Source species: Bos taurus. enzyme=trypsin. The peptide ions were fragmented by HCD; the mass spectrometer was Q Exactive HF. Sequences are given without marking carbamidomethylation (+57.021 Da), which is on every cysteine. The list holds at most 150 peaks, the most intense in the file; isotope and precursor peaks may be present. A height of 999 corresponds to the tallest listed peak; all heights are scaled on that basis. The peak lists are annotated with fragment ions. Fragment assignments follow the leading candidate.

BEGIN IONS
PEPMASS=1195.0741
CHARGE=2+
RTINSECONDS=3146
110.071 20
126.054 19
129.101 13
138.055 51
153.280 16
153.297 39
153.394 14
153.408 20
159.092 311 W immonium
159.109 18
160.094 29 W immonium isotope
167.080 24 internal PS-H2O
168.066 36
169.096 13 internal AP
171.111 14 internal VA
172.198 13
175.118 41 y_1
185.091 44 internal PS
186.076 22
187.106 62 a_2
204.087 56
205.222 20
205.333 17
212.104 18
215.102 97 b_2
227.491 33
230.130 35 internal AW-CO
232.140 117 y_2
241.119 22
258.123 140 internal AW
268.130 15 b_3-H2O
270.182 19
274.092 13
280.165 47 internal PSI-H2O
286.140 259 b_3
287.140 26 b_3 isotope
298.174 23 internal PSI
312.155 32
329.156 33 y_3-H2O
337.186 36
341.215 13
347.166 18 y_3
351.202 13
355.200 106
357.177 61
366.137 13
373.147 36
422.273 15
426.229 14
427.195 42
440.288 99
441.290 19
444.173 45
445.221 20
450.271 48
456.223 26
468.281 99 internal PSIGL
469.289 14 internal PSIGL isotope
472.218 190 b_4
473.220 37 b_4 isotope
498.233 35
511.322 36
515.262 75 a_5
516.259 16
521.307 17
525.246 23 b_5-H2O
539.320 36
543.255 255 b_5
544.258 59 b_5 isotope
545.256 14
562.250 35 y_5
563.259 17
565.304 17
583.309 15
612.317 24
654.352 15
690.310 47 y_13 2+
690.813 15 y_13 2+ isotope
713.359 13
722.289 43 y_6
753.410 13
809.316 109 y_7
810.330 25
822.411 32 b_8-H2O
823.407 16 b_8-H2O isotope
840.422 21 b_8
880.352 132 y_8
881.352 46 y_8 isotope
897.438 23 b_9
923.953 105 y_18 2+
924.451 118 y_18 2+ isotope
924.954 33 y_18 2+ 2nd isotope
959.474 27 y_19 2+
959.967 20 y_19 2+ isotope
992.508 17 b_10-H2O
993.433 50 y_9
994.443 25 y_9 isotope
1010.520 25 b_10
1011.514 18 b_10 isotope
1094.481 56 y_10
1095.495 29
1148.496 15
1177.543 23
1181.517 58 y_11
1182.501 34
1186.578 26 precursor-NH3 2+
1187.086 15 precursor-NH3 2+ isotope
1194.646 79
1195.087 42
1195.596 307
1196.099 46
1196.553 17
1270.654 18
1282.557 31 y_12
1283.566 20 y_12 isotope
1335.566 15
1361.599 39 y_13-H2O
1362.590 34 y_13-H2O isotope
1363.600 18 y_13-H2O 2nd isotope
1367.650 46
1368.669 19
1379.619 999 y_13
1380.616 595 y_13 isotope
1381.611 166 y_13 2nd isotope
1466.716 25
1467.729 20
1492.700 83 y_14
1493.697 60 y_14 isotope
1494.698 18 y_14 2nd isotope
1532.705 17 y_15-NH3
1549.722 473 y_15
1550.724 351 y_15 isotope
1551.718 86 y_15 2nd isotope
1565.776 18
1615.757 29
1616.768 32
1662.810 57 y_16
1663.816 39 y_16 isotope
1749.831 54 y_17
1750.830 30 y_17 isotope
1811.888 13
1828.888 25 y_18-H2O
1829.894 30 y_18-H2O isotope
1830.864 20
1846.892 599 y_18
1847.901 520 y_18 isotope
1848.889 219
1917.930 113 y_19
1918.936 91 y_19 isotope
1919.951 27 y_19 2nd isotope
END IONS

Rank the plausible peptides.
DVAWAPSIGLPTSTIASCSQDGR
Confidence: near certain